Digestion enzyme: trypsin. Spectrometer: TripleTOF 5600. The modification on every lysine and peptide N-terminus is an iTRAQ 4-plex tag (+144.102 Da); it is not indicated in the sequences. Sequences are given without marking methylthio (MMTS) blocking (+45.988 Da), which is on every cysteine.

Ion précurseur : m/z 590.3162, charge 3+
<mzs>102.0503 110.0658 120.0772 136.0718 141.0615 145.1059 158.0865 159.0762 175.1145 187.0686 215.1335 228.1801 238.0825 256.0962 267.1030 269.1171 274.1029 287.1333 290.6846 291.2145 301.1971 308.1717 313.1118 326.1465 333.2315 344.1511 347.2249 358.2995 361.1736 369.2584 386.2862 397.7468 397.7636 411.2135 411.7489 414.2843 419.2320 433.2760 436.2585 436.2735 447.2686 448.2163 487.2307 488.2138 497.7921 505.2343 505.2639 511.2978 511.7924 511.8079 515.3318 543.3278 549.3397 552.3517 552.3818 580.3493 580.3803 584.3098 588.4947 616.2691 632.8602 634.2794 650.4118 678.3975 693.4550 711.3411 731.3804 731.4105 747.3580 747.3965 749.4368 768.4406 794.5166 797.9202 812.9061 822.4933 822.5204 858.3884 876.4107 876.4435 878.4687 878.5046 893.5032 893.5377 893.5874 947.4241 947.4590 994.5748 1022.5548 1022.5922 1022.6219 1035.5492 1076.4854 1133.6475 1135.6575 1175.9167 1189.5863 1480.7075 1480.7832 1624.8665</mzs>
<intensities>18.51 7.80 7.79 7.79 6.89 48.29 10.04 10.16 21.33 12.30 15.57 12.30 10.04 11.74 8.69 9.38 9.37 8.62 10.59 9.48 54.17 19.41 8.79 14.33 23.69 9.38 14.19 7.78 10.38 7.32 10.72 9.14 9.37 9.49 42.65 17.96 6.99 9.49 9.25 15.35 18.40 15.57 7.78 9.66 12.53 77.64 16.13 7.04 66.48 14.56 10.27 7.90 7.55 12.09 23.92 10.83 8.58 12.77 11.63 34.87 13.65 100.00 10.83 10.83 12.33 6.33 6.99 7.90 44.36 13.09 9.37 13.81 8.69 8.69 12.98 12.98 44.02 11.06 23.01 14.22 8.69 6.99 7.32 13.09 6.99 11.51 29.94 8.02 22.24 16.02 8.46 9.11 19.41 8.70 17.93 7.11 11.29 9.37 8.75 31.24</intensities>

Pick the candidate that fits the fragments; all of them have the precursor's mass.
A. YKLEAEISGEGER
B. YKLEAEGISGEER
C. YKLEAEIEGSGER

YKLEAEIEGSGER, choice C. Matched fragment ions of the b and y series: 20 for A, 18 for B and 23 for C.

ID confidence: 0.99
Interpreted peaks: y4+ at 448.2163, y5+ at 505.2343, y6+ at 634.2794, y7+ at 747.3580, y8+ at 876.4107, y9+ at 947.4590, y10+ at 1076.4854, y11+ at 1189.5863, y12++ at 731.3804, b1+ at 308.1717, b2+ at 580.3803, b2++ at 290.6846, b3+ at 693.4550, b3++ at 347.2249, b4+ at 822.4933, b4++ at 411.7489, b5+ at 893.5377, b5++ at 447.2686, b6+ at 1022.5922, b6++ at 511.7924, b7+ at 1135.6575, b8++ at 632.8602, b12++ at 797.9202, y2-NH3+ at 287.1333, y3-NH3+ at 344.1511, y5-H2O+ at 487.2307, y5-NH3+ at 488.2138, y6-H2O+ at 616.2691, y8-H2O+ at 858.3884, a2+ at 552.3818, a6+ at 994.5748, precursor-H2O+++ at 584.3098, internal EGS at 274.1029, internal KL at 386.2862, internal KLE at 515.3318